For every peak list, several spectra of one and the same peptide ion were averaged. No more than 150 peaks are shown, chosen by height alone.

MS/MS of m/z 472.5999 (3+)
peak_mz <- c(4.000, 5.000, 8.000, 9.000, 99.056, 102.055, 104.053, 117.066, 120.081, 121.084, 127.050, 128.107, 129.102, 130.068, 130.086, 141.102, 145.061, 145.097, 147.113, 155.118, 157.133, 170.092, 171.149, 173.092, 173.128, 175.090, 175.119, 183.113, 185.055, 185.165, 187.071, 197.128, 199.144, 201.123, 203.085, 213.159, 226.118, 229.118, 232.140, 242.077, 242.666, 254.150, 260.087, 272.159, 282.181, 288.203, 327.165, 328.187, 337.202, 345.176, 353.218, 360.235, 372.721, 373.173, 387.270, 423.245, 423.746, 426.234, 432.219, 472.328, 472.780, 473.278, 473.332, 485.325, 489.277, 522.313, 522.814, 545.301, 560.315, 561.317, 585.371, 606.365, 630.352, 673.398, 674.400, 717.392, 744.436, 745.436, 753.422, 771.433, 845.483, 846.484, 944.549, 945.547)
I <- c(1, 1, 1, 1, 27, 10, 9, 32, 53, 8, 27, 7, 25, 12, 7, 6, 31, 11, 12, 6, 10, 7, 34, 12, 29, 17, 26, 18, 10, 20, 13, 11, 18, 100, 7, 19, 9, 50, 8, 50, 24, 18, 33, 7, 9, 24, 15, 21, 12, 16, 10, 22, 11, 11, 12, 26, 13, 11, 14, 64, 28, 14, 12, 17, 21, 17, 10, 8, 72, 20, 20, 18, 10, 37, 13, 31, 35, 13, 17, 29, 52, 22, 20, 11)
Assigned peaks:
147.113,y1
360.235,y3
489.277,y4
560.315,y5
673.398,y6
337.202,y6 2+
744.436,y7
372.721,y7 2+
845.483,y8
423.245,y8 2+
944.549,y9
522.313,y10 2+
145.061,b2
260.087,b3
373.173,b4
129.102,y1-H2O
130.086,y1-NH3
127.050,b2-H2O
242.077,b3-H2O
117.066,a2
345.176,a4
254.150,internal VTA-H2O
272.159,internal VTA
328.187,internal DLV
102.055,immonium E
423.746,y8 2+ 13C
522.814,y10 2+ 13C
561.317,y5 13C
674.400,y6 13C
745.436,y7 13C
846.484,y8 13C
945.547,y9 13C
Proposed peptide: GSDLVVTAIAEGRK (prob. 99%)
Modified residues: none | Formula: C60H106N18O21 | Protein match: Glutamate synthase [NADPH] small chain (gltD, P09832) | Protein's organism: Escherichia coli

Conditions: organism=Escherichia coli. Method used for fragmentation: HCD.